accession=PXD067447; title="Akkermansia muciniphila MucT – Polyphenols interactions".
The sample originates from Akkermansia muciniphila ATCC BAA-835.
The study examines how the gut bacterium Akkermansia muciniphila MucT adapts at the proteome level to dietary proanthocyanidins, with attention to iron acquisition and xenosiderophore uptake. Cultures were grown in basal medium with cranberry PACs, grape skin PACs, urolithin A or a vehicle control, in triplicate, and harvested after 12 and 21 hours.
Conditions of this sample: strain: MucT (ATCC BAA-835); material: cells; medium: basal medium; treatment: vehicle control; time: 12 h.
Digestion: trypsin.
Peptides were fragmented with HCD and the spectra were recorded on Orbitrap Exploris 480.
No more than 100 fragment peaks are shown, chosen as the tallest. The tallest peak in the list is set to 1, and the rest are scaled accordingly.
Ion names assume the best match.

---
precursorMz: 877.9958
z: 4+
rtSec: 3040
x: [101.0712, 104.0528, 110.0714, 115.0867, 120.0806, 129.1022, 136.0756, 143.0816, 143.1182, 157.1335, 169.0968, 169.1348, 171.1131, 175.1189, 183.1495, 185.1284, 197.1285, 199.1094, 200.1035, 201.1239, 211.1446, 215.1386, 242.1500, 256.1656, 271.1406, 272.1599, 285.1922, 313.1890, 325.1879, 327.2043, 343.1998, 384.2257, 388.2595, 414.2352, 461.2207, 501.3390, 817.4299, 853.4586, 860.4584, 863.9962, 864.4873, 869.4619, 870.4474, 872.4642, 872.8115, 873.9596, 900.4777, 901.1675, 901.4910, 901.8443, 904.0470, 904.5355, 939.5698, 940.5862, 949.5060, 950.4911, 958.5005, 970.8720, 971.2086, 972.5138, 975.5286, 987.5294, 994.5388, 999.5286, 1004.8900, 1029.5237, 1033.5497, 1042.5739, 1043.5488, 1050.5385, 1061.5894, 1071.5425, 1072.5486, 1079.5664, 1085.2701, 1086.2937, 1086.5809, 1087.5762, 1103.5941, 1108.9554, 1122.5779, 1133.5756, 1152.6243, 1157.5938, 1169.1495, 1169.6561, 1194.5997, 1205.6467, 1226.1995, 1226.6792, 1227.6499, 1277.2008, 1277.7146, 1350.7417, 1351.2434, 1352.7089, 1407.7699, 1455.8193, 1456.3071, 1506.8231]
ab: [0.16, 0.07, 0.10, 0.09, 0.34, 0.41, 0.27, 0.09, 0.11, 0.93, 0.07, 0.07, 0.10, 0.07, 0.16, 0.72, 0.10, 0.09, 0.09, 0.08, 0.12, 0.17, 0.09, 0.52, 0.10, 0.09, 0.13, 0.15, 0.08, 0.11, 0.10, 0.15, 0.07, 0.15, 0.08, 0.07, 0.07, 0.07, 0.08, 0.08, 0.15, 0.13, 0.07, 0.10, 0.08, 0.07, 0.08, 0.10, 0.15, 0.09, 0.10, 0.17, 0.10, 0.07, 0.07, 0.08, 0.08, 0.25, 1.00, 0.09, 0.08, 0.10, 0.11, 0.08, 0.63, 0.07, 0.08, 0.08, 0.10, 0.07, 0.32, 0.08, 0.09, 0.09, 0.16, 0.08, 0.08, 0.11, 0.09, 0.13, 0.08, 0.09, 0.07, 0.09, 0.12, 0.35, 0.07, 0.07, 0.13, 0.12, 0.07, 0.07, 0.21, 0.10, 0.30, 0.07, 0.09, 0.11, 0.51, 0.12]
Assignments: none
Plausible peptides: no confident match